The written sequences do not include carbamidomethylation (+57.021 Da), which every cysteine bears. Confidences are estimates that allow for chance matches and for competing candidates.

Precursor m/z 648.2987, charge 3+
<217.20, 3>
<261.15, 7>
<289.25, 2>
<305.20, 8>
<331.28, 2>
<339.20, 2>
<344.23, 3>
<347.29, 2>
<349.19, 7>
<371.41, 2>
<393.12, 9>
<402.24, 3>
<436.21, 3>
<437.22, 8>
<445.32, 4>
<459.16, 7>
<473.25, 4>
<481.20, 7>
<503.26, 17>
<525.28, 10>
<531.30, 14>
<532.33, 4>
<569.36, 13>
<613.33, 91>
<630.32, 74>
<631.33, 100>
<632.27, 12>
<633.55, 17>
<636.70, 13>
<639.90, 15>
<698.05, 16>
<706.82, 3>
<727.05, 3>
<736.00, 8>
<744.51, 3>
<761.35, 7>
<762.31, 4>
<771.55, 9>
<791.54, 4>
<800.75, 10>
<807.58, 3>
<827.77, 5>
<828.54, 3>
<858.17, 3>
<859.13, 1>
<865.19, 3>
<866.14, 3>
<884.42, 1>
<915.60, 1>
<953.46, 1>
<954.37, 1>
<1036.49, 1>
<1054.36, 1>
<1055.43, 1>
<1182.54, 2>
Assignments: 289.25 is y2; 344.23 is b3; 402.24 is y3; 436.21 is y7-H2O 2+; 445.32 is y7 2+; 473.25 is b4; 531.30 is y4; 532.33 is y4 isotope; 569.36 is y9 2+; 631.33 is a5; 633.55 is b10-H2O 2+; 698.05 is b11-H2O 2+; 706.82 is b11 2+; 727.05 is y11-H2O 2+; 736.00 is y11 2+; 761.35 is y6; 762.31 is y6 isotope; 771.55 is b12 2+; 791.54 is y12-H2O 2+; 800.75 is y12 2+; 827.77 is b13 2+; 865.19 is y13 2+; 953.46 is b7; 1054.36 is b8; 1182.54 is b9
Candidates:
#1 [Formyl]-DAEEWFFTKTEELNR - leaning
Observed mass: 1941.874 Da

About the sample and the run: Origin (species): Arabidopsis thaliana. The proteins had been digested by trypsin. Acquired on LTQ Orbitrap Velos. Fragment masses are of low resolution, good to about 0.5 m/z.